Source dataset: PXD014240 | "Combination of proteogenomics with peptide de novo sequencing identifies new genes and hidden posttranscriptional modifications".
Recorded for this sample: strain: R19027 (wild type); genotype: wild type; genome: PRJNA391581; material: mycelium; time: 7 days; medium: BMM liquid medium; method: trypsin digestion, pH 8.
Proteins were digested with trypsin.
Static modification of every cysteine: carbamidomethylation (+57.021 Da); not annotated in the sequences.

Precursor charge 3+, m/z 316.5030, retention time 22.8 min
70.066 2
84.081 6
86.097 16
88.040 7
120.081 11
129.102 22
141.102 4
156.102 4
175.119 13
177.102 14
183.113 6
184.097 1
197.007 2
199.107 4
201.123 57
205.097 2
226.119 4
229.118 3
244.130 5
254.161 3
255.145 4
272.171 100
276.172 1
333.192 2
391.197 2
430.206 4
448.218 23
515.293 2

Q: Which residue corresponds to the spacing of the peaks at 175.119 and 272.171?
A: Taking the difference yields 97.052, in agreement with proline (P), residue mass 97.053.

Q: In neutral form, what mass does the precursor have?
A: Taking the proton mass 1.00728 off the m/z and then multiplying by 3 gives 946.487 Da.

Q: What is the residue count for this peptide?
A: Number of residues: 8.

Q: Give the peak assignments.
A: y1+ +R 175.119; y2+ +P 272.171; y4+ +KD 515.293; b2+ +DL 229.118; y2-H2O+ 254.161; y2-NH3+ 255.145; a1+ 88.040; a2+ 201.123; internal GF-CO 177.102; internal GF 205.097; internal KD 244.130; internal FK 276.172; internal GFK 333.192; internal FKD 391.197; internal GFKD 448.218; imm. P 70.066; imm. K-NH3 84.081; imm. L/I 86.097; imm. F 120.081

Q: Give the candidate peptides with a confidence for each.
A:
1. DLGFKDPR 95%

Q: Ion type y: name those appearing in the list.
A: y1, y2 and y4.

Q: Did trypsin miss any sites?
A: Yes: after K5 (1 in all).

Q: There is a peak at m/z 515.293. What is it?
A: m/z 515.293: y4+, the last 4 residues (KDPR), charge 1+.

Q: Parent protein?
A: Phytanoyl-CoA dioxygenase (SMACR_04372, A0A8S8ZDE0), residues 147 to 154.